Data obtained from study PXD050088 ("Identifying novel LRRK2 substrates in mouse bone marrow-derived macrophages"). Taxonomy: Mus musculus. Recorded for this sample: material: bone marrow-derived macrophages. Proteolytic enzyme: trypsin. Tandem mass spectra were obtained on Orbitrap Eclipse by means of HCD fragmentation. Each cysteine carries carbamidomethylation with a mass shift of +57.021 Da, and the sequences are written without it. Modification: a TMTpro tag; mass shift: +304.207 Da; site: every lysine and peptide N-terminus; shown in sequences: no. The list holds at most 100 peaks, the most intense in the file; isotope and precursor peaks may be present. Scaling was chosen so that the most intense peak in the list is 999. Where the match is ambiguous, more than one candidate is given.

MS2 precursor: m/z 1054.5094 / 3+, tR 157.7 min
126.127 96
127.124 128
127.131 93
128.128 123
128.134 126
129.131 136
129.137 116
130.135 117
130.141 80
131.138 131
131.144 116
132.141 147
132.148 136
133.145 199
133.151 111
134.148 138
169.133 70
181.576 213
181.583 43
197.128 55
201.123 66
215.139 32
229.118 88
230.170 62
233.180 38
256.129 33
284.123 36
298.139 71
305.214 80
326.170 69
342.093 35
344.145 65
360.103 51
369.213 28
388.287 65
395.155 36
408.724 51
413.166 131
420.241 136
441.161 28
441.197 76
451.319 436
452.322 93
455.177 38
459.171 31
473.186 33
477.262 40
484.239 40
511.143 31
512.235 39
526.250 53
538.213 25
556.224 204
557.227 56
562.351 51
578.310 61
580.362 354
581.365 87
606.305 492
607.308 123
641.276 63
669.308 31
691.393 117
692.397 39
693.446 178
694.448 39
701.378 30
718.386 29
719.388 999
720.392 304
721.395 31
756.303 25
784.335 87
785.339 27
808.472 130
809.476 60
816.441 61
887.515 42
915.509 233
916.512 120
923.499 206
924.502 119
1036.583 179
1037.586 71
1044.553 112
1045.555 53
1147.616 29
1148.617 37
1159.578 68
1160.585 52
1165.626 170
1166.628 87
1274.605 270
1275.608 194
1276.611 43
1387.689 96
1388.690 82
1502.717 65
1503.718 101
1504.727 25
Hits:
  DGELPVEDDIDLS[+79.9663]DVELDDLEK (99%)
Chemical formula: C120[13C]14H216N25[15N]4O55P
Calculated monoisotopic mass: 3160.5085 Da
Precursor error: -0.7 ppm
Matched intensity: 88%
Backbone bonds with an ion: 18 of 21
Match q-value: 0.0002
Protein match: Protein disulfide-isomerase A6 (Pdia6, Q922R8)
Order not shown by the fragments: L12-V15
Interpreted peaks: [(126.127, "reporter"), (127.124, "reporter"), (127.131, "reporter"), (128.128, "reporter"), (128.134, "reporter"), (129.131, "reporter"), (129.137, "reporter"), (130.135, "reporter"), (130.141, "reporter"), (131.138, "reporter"), (131.144, "reporter"), (132.141, "reporter"), (132.148, "reporter"), (133.145, "reporter"), (133.151, "reporter"), (134.148, "reporter"), (169.133, "int. PV-CO"), (197.128, "int. PV"), (201.123, "int. VE-CO"), (229.118, "int. VE"), (305.214, "cleaved tag"), (326.170, "int. PVE"), (342.093, "int. EDD-H2O"), (344.145, "int. VED"), (360.103, "int. EDD"), (420.241, "b1"), (441.197, "int. PVED"), (451.319, "y1"), (452.322, "y1 iso1"), (459.171, "int. VEDD"), (473.186, "int. EDDI"), (477.262, "b2"), (511.143, "int. DLS[+79.9663]D"), (556.224, "int. PVEDD"), (557.227, "int. PVEDD iso1"), (562.351, "y2-H2O"), (578.310, "a3"), (580.362, "y2"), (581.365, "y2 iso1"), (606.305, "b3"), (607.308, "b3 iso1"), (669.308, "int. PVEDDI"), (691.393, "a4"), (692.397, "a4 iso1"), (693.446, "y3"), (694.448, "y3 iso1"), (701.378, "b4-H2O"), (719.388, "b4"), (720.392, "b4 iso1"), (721.395, "b4 iso2"), (808.472, "y4"), (809.476, "y4 iso1"), (816.441, "b5"), (887.515, "a6"), (915.509, "b6"), (916.512, "b6 iso1"), (923.499, "y5"), (924.502, "y5 iso1"), (1036.583, "y6"), (1037.586, "y6 iso1"), (1044.553, "b7"), (1045.555, "b7 iso1"), (1147.616, "y7-H2O"), (1148.617, "y7-H2O iso1"), (1159.578, "b8"), (1160.585, "b8 iso1"), (1165.626, "y7"), (1166.628, "y7 iso1"), (1274.605, "b9"), (1275.608, "b9 iso1"), (1276.611, "b9 iso2"), (1387.689, "b10"), (1388.690, "b10 iso1"), (1502.717, "b11"), (1503.718, "b11 iso1"), (1504.727, "b11 iso2")]